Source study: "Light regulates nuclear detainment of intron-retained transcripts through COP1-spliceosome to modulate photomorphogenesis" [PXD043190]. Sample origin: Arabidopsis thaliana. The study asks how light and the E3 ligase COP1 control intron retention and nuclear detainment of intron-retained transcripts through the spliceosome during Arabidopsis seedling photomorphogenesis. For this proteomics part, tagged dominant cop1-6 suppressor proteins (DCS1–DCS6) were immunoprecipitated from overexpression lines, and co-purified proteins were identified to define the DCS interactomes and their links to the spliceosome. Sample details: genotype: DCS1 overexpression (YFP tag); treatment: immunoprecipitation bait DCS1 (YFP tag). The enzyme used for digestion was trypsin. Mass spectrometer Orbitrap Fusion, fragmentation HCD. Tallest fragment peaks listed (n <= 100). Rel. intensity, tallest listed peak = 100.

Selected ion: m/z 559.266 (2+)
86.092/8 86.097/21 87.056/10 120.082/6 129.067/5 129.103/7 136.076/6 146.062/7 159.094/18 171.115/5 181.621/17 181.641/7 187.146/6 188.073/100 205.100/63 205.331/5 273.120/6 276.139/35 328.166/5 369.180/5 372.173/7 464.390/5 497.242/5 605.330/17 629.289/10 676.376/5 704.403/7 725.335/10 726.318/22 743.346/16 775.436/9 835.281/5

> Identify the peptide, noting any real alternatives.
QSGLENNVAW
How sure: 99%
Could also be: nothing close

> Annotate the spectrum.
[(205.100, "y1"), (276.139, "y2"), (273.120, "b3"), (629.289, "b6"), (743.346, "b7"), (369.180, "b4-NH3"), (497.242, "b5-H2O"), (725.335, "b7-H2O"), (726.318, "b7-NH3"), (171.115, "internal GL"), (328.166, "internal NNV"), (86.097, "L/I immonium"), (87.056, "N immonium"), (159.094, "W immonium")]

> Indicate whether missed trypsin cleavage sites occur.
There are none.

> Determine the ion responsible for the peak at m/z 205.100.
Ion: y1. m/z: 205.100. Corresponds to the last residue (W), charge 1+.

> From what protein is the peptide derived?
Phenylalanine--tRNA ligase, chloroplastic/mitochondrial (At3g58140, Q94K73), residues 283 to 292 (other genes whose proteins hold it: 1).

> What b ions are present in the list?
b3, b6 and b7.